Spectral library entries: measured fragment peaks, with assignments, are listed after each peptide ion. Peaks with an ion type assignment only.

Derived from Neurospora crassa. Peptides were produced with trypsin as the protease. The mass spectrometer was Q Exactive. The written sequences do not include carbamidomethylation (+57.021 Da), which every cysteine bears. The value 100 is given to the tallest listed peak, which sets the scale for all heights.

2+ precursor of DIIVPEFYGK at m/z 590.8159
102.0550 10 imm E
120.0810 31 imm F
129.1030 33 y1-H2O+
130.0860 14 y1-NH3+
136.0760 25 imm Y
147.1130 19 y1+
169.1340 7 VP-CO internal
186.1240 5 y2-H2O+
187.1080 6 y2-NH3+
197.1300 7 VP internal
199.1080 8 PE-CO internal
201.1240 100 a2+
204.1340 12 y2+
227.1030 26 PE internal
229.1190 59 b2+
342.2040 12 b3+
367.1990 14 y3+
370.6840 3 y6++
374.1710 22 PEF internal
514.2660 19 y4+
537.2350 3 PEFY internal
740.3640 32 y6+
839.4250 7 y7+
Chance of being right: 99%

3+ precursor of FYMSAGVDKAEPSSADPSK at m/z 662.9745
104.0530 11 imm M
120.0810 100 imm F
129.1030 38 y1-H2O+
130.0870 9 y1-NH3+
136.0760 83 imm Y
147.1130 24 y1+
185.0920 10 PS internal
216.0980 6 SAG internal
234.1450 18 y2+
244.1300 11 DK internal
283.1440 84 a2+
311.1400 33 b2+
313.1880 9 y3-H2O+
315.1660 8 DKA internal
331.1980 79 y3+
343.1610 5 AGVD internal
446.2170 6 y4+
458.1870 14 PSSAD internal
691.3230 6 y7+
788.3790 34 y8+
917.4130 6 y9+
988.4640 14 y10+
Chance of being right: 99%

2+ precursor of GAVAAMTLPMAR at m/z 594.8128
101.0720 62 a2+
104.0530 20 imm M
175.1190 100 y1+
228.1350 67 b3+
299.1720 18 b4+
457.2270 25 y4-NH3+
474.2560 45 y4+
688.3830 40 y6+
819.4220 41 y7+
890.4590 37 y8+
961.4940 33 y9+
Chance of being right: 99%

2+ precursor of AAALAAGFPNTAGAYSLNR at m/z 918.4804
115.0870 6 a2+
120.0810 34 imm F
143.0820 21 b2+
157.1340 6 AL-CO internal
175.1190 15 y1+
185.1290 10 AL internal
214.1190 59 b3+
256.1660 16 AAL internal
276.1350 7 AGF internal
299.2080 15 a4+
313.1500 7 PNT internal
327.2030 25 b4+
370.2440 12 a5+
373.1870 9 AGFP internal
398.2400 18 b5+
526.2980 6 b7+
652.3380 7 y5+
780.3980 17 y7+
851.4380 10 y8+
952.4740 8 y9+
1066.5179 8 y10+
1146.5610 9 y11-NH3+
1163.5820 100 y11+
1310.6450 10 y12+
1367.6670 30 y13+
1438.6970 16 y14+
1509.7480 12 y15+
Chance of being right: 90%